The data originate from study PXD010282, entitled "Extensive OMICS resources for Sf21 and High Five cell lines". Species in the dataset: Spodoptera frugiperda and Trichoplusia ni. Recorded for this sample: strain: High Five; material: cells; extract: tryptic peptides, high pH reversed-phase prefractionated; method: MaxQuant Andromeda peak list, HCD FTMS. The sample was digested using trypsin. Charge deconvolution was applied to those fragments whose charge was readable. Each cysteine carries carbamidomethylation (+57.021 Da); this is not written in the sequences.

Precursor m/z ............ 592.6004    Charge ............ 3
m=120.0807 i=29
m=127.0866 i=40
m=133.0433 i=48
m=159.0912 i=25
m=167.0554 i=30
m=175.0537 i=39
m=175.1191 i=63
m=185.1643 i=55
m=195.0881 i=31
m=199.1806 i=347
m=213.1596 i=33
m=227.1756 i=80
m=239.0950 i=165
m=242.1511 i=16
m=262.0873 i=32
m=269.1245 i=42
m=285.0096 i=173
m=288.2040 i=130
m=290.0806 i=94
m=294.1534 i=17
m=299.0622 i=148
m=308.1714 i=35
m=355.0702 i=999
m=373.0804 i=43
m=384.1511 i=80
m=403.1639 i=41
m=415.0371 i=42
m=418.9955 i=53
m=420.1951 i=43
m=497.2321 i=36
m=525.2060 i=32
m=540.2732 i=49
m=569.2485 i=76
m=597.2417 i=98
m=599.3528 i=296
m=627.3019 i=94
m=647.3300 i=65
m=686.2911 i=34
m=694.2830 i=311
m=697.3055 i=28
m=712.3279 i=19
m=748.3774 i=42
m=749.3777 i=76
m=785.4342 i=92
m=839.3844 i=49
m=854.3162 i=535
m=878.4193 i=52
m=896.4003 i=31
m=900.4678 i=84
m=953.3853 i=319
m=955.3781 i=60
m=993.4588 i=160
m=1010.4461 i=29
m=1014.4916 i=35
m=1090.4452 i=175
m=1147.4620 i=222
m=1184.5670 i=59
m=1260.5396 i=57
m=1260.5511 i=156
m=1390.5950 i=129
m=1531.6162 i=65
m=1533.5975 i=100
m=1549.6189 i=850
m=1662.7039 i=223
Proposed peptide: IICELGHVCPMMCR (0.99)
PTMs: only the fixed ones | Molecular formula: C72H122N22O20S5 | Intensity explained: 48% | Backbone bonds with an ion: 9 of 13 | Species: Trichoplusia ni | Order not shown by the fragments: C3-E4, P10-C13
Peaks accounted for: y12 at 1549.6189; y6 at 854.3162; a2 at 199.1806; y7 at 953.3853; y5 at 694.2830; y13 at 1662.7039; y9 at 1147.4620; y8 at 1090.4452; y10 at 1260.5511; internal CE at 290.0806; b2 at 227.1756; y12-18 at 1531.6162; y1 at 175.1191; imm(C(cam)) at 133.0433; internal ICE at 403.1639; internal LGH at 308.1714; y11-18(2+) at 686.2911; internal CE-28 at 262.0873; internal GH at 195.0881; b12-18(2+) at 712.3279